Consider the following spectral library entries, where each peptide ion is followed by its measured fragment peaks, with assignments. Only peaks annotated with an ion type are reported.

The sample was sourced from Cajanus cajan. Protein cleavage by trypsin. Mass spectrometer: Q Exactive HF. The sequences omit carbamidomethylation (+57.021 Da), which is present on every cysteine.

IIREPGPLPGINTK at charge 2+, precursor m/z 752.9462
130.086	12	y1-NH3
147.113	17	y1
155.081	10	PG internal
188.103	3	NT-CO internal
199.181	7	a2
216.098	4	NT internal
230.150	4	y2-H2O
248.161	19	y2
268.165	10	GPL internal
344.193	7	y3-H2O
345.177	12	y3-NH3
362.203	27	y3
382.208	12	PGIN internal
383.277	11	b3
475.288	3	y4
483.257	7	PGINT internal
484.324	9	a4
512.318	19	b4
515.806	7	b10^2+
532.309	8	y5
611.350	9	y6-H2O
612.337	12	y6-NH3
629.362	62	y6
639.857	2	y12^2+
666.394	10	b6
696.407	3	y13^2+
743.941	12	prec-H2O^2+
763.448	7	b7
839.495	3	y8
848.535	78	a8
876.530	100	b8
973.592	3	b9
993.572	11	y10
1030.601	31	b10
1105.582	7	y11-NH3
1115.693	45	a11
1122.617	3	y11
1143.692	27	b11
1229.733	8	a12
1257.736	22	b12
1278.715	3	y12
1330.786	8	a13
1358.780	4	b13
Confidence in the match: very strong, 99%

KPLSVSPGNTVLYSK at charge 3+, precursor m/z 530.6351
130.087	21	y1-NH3
136.076	67	imm. Y
147.113	38	y1
155.082	15	PG internal
173.129	18	LS-CO internal
183.149	19	PL-CO internal
185.165	11	VL-CO internal
187.108	11	SV internal
201.124	11	LS internal
211.144	17	PL internal
213.160	11	VL internal
216.134	21	y2-H2O
226.155	16	b2
234.145	79	y2
269.124	24	PGN internal
298.176	14	b6-NH3^2+
321.229	26	b3-H2O
339.239	19	b3
370.173	11	PGNT internal
397.208	79	y3
408.262	23	b4-H2O
426.271	35	b4
480.762	12	y9-H2O^2+
481.255	19	y9-NH3^2+
489.767	23	y9^2+
507.329	14	b5-H2O
510.292	100	y4
525.340	57	b5
584.381	14	a6
594.361	51	b6-H2O
609.362	44	y5
612.374	88	b6
710.411	30	y6
766.448	36	b8
824.453	14	y7
863.462	16	b9-NH3
864.450	18	y8-NH3
880.486	20	b9
881.477	33	y8
963.526	11	b10-H2O
981.537	11	b10
Confidence in the match: very strong, 99%

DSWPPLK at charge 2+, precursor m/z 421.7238
130.086	20	y1-NH3
147.113	28	y1
159.092	100	imm. W
175.072	16	a2
183.149	8	PL-CO internal
185.056	3	b2-H2O
195.113	7	PP internal
203.066	4	b2
211.144	4	PL internal
260.197	8	y2
308.197	8	PPL internal
312.178	9	y5-NH3^2+
357.249	38	y3
436.294	6	y4-H2O
454.303	88	y4
640.380	4	y5
Confidence in the match: strong, 95%